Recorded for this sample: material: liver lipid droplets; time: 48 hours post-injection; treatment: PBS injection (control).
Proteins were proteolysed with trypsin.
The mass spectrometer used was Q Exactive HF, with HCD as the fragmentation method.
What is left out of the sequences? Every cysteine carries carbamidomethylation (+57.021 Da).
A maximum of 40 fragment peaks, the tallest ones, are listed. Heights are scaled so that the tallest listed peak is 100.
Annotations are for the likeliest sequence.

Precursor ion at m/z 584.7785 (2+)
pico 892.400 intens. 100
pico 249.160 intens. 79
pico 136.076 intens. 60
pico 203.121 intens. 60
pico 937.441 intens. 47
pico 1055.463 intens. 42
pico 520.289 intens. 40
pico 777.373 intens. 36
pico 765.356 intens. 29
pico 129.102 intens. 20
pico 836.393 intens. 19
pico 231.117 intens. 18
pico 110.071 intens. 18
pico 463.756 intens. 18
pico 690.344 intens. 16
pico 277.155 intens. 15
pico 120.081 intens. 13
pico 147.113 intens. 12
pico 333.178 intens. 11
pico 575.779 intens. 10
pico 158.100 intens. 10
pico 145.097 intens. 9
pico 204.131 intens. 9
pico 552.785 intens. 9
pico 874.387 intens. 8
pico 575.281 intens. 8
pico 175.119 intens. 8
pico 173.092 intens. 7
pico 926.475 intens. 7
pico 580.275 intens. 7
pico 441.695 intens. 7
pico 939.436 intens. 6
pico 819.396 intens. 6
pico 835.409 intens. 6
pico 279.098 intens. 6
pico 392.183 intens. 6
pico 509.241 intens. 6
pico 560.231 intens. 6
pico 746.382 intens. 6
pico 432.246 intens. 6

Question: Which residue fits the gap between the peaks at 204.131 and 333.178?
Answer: Difference 129.047, in line with glutamate (E) (residue mass 129.043).

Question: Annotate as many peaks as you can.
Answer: y1 +K = 147.11 | y2 +G = 204.13 | y3 +E = 333.18 | y4 +V = 432.25 | y7 +GSN = 690.34 | y8 +S = 777.37 | y9 +D = 892.40 | y10 +Y = 1055.46 | b2 +IY = 277.16 | b3 +D = 392.18 | y1-H2O = 129.10 | y9-H2O = 874.39 | a2 = 249.16 | YD internal = 279.10 | immonium Y = 136.08

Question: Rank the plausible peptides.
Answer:
* IYDSGSNVEGK | 0.99

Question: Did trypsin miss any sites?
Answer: Count: 0.

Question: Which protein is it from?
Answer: Alpha-2-macroglobulin (SMAX5B_008390, A0A2U9B3I5), residues 367 to 377; it is shared, with other genes numbering 2.